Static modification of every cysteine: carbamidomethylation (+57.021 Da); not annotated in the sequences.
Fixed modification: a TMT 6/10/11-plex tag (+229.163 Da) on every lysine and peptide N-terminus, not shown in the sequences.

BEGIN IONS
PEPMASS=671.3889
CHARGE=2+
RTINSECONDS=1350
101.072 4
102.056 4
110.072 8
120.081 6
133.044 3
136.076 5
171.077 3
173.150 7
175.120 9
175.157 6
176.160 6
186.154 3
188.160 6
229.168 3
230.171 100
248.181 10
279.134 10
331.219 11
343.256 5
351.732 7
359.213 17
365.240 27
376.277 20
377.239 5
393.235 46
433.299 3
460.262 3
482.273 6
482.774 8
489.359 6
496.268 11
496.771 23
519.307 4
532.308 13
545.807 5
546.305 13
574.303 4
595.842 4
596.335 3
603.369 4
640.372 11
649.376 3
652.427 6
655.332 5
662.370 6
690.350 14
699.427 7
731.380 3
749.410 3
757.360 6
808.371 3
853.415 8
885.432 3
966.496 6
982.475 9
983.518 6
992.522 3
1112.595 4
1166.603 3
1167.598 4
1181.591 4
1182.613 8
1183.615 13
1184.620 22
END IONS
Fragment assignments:
y1+	376.277
y2+	489.359
y3+	652.427
b1+	359.213
b2+	460.262
b4+	690.350
b5+	853.415
b6+	966.496
a1+	331.219
p-H2O++	662.370
imm(E)	102.056
imm(Y)	136.076
whole tag	230.171
Potential peptides:
1. ETTEYLK, probability 0.98
Modifications: only the fixed ones; Elemental formula: C55[13C]8H102N10[15N]2O19; Calculated mass: 1340.7593 Da; Share of listed intensity explained: 34%; Bond coverage: 5 of 6; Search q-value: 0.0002; Protein match: Utrophin (UTRN, P46939); Organism: Homo sapiens; Order not fixed by the main ion series: T3-E4

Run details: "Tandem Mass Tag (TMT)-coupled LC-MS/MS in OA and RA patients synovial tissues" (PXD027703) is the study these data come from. In terms of species, the sample is from Homo sapiens. Synovial tissue lysed in SDT buffer (SDS, Tris, DTT), trypsin digestion, TMT labelling, high pH reversed-phase fractionation into fractions, LC-MS/MS on Q Exactive. The sample: run type: fraction series; material: synovial tissue; mixed groups: rheumatoid arthritis pools and osteoarthritis pools; extract: high pH reversed-phase peptide fraction. The proteins underwent trypsin digestion. Setup: Q Exactive, HCD.